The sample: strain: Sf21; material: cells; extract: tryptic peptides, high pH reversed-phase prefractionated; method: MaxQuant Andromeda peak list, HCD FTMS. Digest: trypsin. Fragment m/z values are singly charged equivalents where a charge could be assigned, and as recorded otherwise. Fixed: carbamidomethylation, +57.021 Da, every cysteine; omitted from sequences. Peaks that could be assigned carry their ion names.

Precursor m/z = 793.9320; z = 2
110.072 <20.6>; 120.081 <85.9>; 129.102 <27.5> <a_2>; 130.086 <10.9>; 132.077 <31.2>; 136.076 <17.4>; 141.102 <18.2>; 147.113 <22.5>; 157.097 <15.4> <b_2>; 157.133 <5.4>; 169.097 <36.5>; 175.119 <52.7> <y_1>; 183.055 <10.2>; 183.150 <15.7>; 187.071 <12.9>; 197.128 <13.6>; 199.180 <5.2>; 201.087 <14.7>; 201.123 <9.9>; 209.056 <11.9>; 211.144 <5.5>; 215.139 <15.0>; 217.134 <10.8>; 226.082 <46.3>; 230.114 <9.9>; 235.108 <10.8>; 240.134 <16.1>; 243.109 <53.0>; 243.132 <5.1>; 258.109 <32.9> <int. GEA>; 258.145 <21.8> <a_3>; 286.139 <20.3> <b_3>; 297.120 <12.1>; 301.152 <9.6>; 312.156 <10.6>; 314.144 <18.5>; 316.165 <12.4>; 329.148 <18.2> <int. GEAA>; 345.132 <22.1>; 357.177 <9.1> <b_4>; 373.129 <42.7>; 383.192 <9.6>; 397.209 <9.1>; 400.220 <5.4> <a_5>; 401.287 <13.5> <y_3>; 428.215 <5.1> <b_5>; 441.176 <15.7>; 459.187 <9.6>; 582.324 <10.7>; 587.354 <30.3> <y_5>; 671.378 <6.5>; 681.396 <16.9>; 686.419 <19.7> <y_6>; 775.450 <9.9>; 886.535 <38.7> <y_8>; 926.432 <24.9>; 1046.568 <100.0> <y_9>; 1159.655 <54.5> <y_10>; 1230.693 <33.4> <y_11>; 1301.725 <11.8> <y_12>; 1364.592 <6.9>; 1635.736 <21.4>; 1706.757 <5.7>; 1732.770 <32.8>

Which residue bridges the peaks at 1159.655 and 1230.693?
Here the gap is 71.038, a match for alanine (A) with its residue mass of 71.037.

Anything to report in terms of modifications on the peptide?
No modification to report.

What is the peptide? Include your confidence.
- VGEAALCSLVGELLR (confidence 0.99)